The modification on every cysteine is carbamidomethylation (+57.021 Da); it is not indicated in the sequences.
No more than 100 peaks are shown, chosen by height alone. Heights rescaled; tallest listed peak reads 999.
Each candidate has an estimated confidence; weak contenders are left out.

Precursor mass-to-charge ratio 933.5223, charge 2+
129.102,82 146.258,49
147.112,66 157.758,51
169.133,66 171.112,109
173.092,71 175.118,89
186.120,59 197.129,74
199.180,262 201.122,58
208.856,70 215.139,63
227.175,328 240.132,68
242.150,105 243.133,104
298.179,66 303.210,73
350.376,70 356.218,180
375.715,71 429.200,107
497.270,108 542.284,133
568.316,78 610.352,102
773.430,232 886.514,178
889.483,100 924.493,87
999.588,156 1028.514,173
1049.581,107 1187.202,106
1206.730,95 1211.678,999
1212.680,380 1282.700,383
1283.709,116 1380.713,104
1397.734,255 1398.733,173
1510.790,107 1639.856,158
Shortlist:
#1 LLELDAPDIIVQNEKR: almost certain
Modifications: none
Theoretical neutral mass: 1865.0258 Da
Error: +2.3 ppm
Explained intensity: 65%
Bonds covered: 10 of 15
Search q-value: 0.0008
Protein's organism: Pseudoramibacter alactolyticus
Observed mass: 1865.030 Da
Residues the ladder does not order: P7-D8, V11-E14
Fragment assignments: y10 at 1211.678, y11 at 1282.700, y10 13C at 1212.680, b2 at 227.175, a2 at 199.180, y12 at 1397.734, y6 at 773.430, b3 at 356.218, y7 at 886.514, y12 13C at 1398.733, y14 at 1639.856, y8 at 999.588, y11 13C at 1283.709, y13 at 1510.790, internal-LE at 243.133, y12-NH3 at 1380.713, y1 at 175.118, y2 at 303.210, internal-LE-CO at 215.139

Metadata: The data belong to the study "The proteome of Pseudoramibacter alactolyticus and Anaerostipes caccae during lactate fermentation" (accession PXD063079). The study covers Anaerostipes caccae and Pseudoramibacter alactolyticus. The sample: material: cells; time: mid-exponential phase. Proteolysis was carried out with trypsin. How were the spectra acquired? On Q Exactive, using HCD.